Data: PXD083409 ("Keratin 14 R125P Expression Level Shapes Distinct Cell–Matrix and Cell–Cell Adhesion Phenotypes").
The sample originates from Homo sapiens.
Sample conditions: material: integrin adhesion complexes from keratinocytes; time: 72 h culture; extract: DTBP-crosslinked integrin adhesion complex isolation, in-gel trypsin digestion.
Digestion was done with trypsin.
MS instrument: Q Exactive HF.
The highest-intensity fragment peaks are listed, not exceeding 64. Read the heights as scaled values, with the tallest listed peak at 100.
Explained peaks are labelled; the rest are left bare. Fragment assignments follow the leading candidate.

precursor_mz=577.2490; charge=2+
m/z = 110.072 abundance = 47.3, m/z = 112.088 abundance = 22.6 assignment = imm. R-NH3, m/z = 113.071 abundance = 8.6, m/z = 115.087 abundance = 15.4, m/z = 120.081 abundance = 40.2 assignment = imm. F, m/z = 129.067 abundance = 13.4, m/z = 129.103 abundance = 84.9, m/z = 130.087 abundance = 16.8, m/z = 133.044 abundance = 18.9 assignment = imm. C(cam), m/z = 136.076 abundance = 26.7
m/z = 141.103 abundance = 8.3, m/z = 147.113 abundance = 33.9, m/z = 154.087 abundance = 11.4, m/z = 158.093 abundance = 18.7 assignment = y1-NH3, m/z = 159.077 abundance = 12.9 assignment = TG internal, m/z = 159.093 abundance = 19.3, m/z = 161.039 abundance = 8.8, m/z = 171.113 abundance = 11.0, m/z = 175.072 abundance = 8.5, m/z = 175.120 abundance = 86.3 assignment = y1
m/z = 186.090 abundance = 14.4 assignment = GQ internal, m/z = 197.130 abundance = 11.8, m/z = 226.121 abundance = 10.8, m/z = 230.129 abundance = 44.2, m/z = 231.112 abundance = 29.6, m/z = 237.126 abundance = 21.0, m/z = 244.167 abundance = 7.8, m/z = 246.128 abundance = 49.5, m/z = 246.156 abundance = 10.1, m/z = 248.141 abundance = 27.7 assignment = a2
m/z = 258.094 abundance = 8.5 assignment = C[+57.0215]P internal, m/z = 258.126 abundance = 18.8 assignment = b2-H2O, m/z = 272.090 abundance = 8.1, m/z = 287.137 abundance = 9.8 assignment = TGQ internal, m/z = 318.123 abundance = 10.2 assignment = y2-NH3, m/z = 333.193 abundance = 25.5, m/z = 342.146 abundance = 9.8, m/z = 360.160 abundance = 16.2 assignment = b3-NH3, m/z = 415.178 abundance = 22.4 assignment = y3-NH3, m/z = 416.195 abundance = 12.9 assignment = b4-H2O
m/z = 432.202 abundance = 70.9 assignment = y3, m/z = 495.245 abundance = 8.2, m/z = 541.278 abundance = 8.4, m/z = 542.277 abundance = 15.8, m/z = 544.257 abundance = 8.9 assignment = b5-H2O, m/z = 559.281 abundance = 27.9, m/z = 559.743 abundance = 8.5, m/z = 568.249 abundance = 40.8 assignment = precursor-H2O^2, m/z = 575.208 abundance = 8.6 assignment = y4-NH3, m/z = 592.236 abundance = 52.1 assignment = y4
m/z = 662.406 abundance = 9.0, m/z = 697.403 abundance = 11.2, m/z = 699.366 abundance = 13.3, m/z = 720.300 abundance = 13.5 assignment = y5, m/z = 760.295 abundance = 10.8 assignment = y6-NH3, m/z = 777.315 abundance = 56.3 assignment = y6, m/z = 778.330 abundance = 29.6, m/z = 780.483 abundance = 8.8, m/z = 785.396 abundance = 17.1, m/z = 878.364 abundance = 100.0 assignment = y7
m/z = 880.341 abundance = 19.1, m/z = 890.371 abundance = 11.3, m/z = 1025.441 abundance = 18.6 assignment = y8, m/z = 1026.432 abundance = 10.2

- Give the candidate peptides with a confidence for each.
  QFTGQC[+57.0215]PC[+57.0215]R
Confidence: 99%
Other contenders: none found

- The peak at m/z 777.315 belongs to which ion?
  The ion at m/z 777.315 is y6, corresponding to the last 6 residues (GQCPCR), charge 1+.

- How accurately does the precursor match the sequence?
  Calculation gives m/z 577.2475, hence an error of +2.6 ppm.

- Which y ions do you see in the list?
  y1, y3, y4, y5, y6, y7 and y8.